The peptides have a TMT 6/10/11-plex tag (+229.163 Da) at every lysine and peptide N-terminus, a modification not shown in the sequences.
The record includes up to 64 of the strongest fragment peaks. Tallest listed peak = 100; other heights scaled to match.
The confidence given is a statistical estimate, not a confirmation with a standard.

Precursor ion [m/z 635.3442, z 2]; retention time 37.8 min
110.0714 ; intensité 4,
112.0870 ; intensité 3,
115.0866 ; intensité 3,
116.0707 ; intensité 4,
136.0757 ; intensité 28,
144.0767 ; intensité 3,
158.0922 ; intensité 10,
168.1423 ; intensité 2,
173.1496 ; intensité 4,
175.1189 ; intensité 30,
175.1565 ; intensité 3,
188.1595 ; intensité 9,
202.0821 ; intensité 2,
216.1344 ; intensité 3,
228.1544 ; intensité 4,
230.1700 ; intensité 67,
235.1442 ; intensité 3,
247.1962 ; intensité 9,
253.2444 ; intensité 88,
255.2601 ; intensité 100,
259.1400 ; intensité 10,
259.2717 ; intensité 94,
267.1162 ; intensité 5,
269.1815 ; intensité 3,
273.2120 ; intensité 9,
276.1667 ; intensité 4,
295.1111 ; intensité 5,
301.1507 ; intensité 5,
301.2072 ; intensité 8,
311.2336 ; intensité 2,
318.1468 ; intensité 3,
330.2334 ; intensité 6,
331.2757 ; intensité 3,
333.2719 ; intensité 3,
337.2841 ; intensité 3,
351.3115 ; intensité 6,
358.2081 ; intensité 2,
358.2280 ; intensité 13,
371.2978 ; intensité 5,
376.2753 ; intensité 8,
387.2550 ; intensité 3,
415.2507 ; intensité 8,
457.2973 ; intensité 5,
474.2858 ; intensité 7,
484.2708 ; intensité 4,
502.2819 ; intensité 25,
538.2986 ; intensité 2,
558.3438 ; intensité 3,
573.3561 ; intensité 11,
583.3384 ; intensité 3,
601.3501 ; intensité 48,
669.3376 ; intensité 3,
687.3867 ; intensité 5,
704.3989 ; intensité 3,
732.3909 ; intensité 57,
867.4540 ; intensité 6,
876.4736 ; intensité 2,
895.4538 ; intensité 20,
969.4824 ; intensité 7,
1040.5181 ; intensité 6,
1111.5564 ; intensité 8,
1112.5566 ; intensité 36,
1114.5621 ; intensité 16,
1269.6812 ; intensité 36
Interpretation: ANSVMYVTR
Estimated probability: 0.99
Modifications: only the fixed ones | Calculated monoisotopic mass: 1268.6750 Da | Bond coverage: 8 of 8 | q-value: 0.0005 | Protein: Cupin type-1 domain-containing protein (KIW84_032049, A0A9D4XTC5) | Residues: 446-454 | Species: Pisum sativum | Specificity: one end was not made by the enzyme | Residues the ladder does not order: none
Fragment matches: 175.1189: y1, 276.1667: y2, 538.2986: y4, 669.3376: y5, 969.4824: y8, 301.2072: b1, 415.2507: b2, 502.2819: b3, 601.3501: b4, 732.3909: b5, 895.4538: b6, 158.0922: y1-17, 259.1400: y2-17, 358.2081: y3-17, 484.2708: b3-18, 583.3384: b4-18, 273.2120: a1, 387.2550: a2, 474.2858: a3, 573.3561: a4, 704.3989: a5, 867.4540: a6, 1269.6812: precursor, 301.1507: int(NSV), 318.1468: int(SVM), 112.0870: imm. R-17, 136.0757: imm. Y, 230.1700: cleaved tag

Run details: The sample under study is from Lathyrus oleraceus subsp. oleraceus. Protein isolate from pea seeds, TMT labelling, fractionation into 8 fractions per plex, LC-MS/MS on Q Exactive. The sample: material: seed protein isolate. enzyme=trypsin. Analysis was carried out on Q Exactive.